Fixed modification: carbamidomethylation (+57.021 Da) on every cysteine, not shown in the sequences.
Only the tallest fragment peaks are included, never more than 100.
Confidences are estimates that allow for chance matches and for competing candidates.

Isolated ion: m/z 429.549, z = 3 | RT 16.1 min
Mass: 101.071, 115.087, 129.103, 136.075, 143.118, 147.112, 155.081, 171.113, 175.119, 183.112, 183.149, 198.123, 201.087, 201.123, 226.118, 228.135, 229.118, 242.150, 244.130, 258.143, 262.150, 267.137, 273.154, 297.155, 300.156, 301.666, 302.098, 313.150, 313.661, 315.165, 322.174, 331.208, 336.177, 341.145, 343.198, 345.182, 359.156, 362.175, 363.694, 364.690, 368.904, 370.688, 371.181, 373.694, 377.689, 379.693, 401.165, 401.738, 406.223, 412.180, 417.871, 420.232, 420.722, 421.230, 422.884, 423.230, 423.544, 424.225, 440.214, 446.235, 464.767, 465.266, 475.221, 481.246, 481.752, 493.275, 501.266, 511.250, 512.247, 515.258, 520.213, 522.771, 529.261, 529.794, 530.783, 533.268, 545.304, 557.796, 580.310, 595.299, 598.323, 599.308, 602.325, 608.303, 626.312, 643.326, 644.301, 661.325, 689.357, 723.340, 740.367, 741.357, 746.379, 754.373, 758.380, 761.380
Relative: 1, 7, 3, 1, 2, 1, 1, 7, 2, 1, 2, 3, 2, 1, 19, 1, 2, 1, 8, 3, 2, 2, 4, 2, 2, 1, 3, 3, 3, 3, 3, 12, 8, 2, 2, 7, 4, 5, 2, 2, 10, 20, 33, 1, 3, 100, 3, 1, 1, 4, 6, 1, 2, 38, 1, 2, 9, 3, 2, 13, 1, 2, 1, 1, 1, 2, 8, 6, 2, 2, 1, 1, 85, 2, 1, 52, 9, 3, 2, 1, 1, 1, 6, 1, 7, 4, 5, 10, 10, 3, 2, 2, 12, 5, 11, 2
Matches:
  KDDAVPQSDGVR, 99%
Calculated monoisotopic mass: 1285.6262 Da
Cleavages seen: 8 of 11
Order taken from the database: K1-D2, A4-V5, G10-V11
Fragment ions: 101.071 -> Q immonium | 143.118 -> int AV-CO | 171.113 -> int AV | 175.119 -> y1 | 226.118 -> b2-H2O | 244.130 -> b2 | 267.137 -> y5^2 | 302.098 -> int DDA | 313.150 -> int PQS | 313.661 -> b6^2 | 331.208 -> y3 | 341.145 -> b3-H2O | 359.156 -> b3 | 370.688 -> y7-H2O^2 | 371.181 -> y7-NH3^2 | 377.689 -> b7^2 | 379.693 -> y7^2 | 401.165 -> int DDAV | 412.180 -> b4-H2O | 423.544 -> precursor-H2O^3 | 446.235 -> y4 | 501.266 -> a5 | 511.250 -> b5-H2O | 515.258 -> y5-H2O | 529.261 -> b5 | 533.268 -> y5 | 598.323 -> a6 | 608.303 -> b6-H2O | 626.312 -> b6 | 644.301 -> y6-NH3 | 661.325 -> y6 | 740.367 -> y7-H2O | 741.357 -> y7-NH3 | 754.373 -> b7 | 758.380 -> y7

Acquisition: Sample conditions: run type: standard. MS/MS fragmentation: HCD. The peptides are synthetic standards.